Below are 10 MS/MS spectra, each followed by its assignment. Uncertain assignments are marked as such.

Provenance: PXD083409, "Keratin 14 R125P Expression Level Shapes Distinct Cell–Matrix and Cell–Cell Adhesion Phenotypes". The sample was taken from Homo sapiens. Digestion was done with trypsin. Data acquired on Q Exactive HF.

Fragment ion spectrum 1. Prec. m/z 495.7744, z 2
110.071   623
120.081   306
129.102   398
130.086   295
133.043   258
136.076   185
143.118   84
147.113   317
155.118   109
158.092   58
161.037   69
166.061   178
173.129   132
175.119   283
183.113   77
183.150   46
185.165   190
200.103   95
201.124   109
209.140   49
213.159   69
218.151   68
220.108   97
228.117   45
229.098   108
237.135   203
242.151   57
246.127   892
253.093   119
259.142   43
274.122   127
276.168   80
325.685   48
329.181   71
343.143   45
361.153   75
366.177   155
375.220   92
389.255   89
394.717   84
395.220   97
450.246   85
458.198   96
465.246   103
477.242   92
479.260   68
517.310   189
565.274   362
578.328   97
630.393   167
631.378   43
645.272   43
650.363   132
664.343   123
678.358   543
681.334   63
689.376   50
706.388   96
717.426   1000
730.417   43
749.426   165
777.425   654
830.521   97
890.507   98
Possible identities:
1. C(cam)LSLQITR - 99%
Modifications: carbamidomethylation on C1 | Calculated monoisotopic mass: 989.5328 Da | Intensity explained: 31% | Protein match: Anosmin-1 (ANOS1, P23352) | Location: 53-60
Peaks accounted for:
110.071   623 "?"
120.081   306 "?"
129.102   398 "?"
130.086   295 "?"
133.043   258 "a(1)"
136.076   185 "?"
143.118   84 "?"
147.113   317 "?"
155.118   109 "?"
158.092   58 "y(1)-NH3"
161.037   69 "?"
166.061   178 "?"
173.129   132 "?"
175.119   283 "y(1)"
183.113   77 "?"
183.150   46 "?"
185.165   190 "?"
200.103   95 "?"
201.124   109 "?"
209.140   49 "?"
213.159   69 "?"
218.151   68 "?"
220.108   97 "?"
228.117   45 "?"
229.098   108 "?"
237.135   203 "?"
242.151   57 "?"
246.127   892 "a(2)"
253.093   119 "?"
259.142   43 "y(2)-NH3"
274.122   127 "b(2)"
276.168   80 "y(2)"
325.685   48 "?"
329.181   71 "int SLQ"
343.143   45 "b(3)-H2O"
361.153   75 "b(3)"
366.177   155 "?"
375.220   92 "?"
389.255   89 "y(3)"
394.717   84 "?"
395.220   97 "?"
450.246   85 "?"
458.198   96 "?"
465.246   103 "?"
477.242   92 "?"
479.260   68 "?"
517.310   189 "y(4)"
565.274   362 "?"
578.328   97 "?"
630.393   167 "y(5)"
631.378   43 "?"
645.272   43 "?"
650.363   132 "?"
664.343   123 "?"
678.358   543 "?"
681.334   63 "?"
689.376   50 "?"
706.388   96 "?"
717.426   1000 "y(6)"
730.417   43 "?"
749.426   165 "?"
777.425   654 "?"
830.521   97 "?"
890.507   98 "?"

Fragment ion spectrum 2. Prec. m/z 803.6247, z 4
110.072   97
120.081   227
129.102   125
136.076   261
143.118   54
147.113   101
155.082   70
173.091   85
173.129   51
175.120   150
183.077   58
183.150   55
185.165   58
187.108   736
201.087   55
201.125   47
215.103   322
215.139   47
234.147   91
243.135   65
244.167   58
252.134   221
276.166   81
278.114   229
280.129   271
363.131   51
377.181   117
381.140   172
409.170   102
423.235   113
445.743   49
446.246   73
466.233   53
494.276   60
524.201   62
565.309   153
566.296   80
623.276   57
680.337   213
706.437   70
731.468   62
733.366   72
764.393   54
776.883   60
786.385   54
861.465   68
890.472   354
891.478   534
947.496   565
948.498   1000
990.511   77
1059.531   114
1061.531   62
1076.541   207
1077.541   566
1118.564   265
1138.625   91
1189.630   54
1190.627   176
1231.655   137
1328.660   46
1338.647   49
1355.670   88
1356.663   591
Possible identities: unidentified

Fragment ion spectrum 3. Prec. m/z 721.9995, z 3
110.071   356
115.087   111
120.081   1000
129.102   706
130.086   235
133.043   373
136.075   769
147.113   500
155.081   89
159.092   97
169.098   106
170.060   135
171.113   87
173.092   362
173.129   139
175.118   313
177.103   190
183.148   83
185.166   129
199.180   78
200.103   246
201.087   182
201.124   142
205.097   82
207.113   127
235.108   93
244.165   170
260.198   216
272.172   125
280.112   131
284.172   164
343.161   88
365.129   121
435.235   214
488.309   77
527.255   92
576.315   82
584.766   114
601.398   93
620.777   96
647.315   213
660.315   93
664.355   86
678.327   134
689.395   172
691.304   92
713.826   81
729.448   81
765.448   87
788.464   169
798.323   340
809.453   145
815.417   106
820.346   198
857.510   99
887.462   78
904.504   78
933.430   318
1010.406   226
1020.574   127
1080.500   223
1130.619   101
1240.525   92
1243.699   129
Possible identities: unidentified

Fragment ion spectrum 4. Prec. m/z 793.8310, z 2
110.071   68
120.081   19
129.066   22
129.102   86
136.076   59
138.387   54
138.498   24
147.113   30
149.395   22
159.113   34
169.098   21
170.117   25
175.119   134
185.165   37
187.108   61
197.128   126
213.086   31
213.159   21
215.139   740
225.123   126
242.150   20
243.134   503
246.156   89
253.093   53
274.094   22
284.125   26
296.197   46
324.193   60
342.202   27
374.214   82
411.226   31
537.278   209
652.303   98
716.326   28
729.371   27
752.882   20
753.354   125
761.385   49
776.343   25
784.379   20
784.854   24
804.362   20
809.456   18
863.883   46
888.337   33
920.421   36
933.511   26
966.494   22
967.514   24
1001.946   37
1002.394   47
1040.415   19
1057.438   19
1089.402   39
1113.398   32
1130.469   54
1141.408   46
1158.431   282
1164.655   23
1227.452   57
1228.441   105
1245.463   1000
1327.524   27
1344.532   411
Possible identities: no peptide assigned

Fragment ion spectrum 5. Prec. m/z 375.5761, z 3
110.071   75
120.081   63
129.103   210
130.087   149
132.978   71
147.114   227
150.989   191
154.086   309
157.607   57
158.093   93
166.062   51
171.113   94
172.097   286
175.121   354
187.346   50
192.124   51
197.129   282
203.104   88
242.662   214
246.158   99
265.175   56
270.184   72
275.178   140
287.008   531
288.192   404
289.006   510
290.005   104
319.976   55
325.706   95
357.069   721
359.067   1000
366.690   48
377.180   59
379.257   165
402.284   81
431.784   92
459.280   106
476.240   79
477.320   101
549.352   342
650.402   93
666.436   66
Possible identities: no peptide assigned

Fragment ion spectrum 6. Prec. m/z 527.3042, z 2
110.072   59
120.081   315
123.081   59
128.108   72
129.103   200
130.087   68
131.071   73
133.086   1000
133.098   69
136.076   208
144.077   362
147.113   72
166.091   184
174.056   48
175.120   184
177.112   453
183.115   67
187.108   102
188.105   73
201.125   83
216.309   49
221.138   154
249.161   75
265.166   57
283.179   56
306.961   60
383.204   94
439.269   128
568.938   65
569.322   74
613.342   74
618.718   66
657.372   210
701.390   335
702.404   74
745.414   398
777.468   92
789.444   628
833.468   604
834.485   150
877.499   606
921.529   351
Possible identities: not identified

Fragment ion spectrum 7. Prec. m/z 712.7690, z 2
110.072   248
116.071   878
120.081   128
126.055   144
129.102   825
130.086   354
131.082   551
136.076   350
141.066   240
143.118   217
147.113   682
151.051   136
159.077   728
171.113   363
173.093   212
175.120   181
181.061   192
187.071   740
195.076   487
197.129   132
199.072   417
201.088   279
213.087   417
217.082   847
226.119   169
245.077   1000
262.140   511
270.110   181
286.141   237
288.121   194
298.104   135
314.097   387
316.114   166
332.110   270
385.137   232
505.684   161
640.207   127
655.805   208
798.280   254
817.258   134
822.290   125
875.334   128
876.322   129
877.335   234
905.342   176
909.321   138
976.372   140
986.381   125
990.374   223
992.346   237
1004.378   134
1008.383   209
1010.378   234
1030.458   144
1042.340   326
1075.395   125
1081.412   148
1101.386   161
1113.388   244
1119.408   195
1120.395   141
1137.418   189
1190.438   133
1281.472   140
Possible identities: unassigned

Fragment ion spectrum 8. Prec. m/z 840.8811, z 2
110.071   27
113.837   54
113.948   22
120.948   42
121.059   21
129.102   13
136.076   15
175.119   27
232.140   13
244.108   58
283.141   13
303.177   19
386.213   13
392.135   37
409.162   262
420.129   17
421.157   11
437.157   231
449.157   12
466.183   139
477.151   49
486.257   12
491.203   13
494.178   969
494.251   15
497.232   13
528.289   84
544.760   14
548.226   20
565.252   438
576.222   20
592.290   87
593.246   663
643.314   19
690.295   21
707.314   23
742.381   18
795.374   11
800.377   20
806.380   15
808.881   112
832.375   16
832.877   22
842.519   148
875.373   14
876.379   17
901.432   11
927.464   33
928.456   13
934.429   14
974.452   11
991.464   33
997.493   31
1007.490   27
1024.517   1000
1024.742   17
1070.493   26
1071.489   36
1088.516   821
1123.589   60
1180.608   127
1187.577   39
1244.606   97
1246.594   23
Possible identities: unassigned

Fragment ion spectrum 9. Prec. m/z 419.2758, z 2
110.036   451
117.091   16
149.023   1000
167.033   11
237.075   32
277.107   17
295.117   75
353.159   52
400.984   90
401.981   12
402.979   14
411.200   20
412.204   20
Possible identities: unassigned

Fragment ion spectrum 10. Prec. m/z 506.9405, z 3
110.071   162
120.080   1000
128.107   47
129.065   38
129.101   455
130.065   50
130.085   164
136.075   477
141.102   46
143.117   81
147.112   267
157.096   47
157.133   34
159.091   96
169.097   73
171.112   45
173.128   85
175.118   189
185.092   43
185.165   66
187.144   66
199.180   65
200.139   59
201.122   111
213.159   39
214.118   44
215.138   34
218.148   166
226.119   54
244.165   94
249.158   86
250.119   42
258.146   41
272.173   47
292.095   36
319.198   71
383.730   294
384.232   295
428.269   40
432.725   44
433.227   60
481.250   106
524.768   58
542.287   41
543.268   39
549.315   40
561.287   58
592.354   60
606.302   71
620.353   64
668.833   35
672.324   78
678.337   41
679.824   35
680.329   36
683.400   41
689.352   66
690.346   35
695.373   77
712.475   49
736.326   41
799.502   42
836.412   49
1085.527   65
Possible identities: no peptide assigned